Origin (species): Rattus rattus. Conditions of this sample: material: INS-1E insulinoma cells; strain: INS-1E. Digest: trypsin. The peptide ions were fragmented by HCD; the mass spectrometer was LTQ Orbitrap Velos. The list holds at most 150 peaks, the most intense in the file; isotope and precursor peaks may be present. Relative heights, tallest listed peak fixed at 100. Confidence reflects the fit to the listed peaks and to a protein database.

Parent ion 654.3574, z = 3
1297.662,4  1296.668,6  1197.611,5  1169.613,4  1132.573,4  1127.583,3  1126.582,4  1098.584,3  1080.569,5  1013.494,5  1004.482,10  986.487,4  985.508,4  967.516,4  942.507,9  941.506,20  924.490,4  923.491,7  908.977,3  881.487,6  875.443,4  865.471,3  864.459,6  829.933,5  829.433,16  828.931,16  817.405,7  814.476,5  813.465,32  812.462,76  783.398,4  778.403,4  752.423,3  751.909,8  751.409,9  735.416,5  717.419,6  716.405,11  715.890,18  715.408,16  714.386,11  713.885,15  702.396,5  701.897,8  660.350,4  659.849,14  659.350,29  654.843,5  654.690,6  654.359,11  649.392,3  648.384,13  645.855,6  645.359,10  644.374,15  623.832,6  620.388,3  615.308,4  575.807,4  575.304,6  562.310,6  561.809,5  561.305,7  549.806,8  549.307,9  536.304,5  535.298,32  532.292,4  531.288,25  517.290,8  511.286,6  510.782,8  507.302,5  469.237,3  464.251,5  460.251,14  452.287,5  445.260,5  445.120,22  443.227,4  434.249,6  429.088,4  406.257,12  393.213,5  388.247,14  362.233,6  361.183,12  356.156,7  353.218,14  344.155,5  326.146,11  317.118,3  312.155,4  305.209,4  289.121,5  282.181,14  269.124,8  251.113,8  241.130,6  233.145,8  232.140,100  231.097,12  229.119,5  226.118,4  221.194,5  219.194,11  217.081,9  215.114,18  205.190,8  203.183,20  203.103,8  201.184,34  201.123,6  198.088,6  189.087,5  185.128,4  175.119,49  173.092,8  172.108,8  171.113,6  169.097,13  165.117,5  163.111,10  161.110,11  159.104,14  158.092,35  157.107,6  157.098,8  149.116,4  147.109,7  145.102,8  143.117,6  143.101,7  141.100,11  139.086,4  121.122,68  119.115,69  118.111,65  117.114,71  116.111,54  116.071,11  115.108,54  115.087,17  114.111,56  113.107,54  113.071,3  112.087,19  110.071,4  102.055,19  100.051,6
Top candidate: [iTRAQ8plex]-TELSEREPALAVEGR (confident, 99%)
Mods: an iTRAQ 8-plex tag on the N-terminus
Elemental formula: C76[13C]7H141N24[15N]O29
Monoisotopic mass: 1960.0532 Da
Precursor error: -1.5 ppm
Explained intensity: 73%
Backbone bonds with an ion: 14 of 14
Protein: Peptidylprolyl isomerase domain and WD repeat-containing protein 1 (Ppwd1, A6I5F6)
Neutral mass: 1960.050 Da
Assignments: 102.055 immonium E | 112.087 immonium R-NH3 | 113.107 tag reporter | 114.111 tag reporter | 115.108 tag reporter | 116.111 tag reporter | 117.114 tag reporter | 118.111 tag reporter | 119.115 tag reporter | 121.122 tag reporter | 141.100 internal-PA-CO | 143.117 internal-AV-CO | 157.107 y1-H2O | 158.092 y1-NH3 | 169.097 internal-PA | 171.113 internal-AV | 175.119 y1 | 185.128 internal-AL | 189.087 internal-SE-CO | 201.123 internal-LS | 215.114 y2-NH3 | 217.081 internal-SE | 229.119 internal-VE | 232.140 y2 | 233.145 y2 isotope | 282.181 internal-PAL | 305.209 intact tag | 344.155 y3-NH3 | 353.218 internal-PALA | 361.183 y3 | 406.257 b1 | 443.227 y4-NH3 | 452.287 internal-PALAV | 460.251 y4 | 507.302 a2 | 510.782 b6 2+ | 511.286 b6 2+ isotope | 517.290 b2-H2O | 531.288 y5 | 532.292 y5 isotope | 535.298 b2 | 536.304 b2 isotope | 549.307 y10 2+ | 549.806 y10 2+ isotope | 575.304 b7 2+ | 575.807 b7 2+ isotope | 620.388 a3 | 623.832 b8 2+ | 644.374 y6 | 648.384 b3 | 649.392 b3 isotope | 654.359 precursor 3+ | 654.690 precursor 3+ isotope | 659.350 b9 2+ | 659.849 b9 2+ isotope | 660.350 b9 2+ 2nd isotope | 713.885 y13 2+ | 714.386 y13 2+ isotope | 715.408 y7 | 715.890 b10 2+ | 716.405 y7 isotope | 717.419 y7 2nd isotope | 735.416 b4 | 751.409 b11 2+ | 751.909 b11 2+ isotope | 752.423 b11 2+ 2nd isotope | 778.403 y14 2+ | 812.462 y8 | 813.465 y8 isotope | 814.476 y8 2nd isotope | 864.459 b5 | 865.471 b5 isotope | 923.491 y9-H2O | 924.490 y9-H2O isotope | 941.506 y9 | 942.507 y9 isotope | 1080.569 y10-NH3 | 1132.573 b7-NH3 | 1296.668 y12-NH3 | 1297.662 y12-NH3 isotope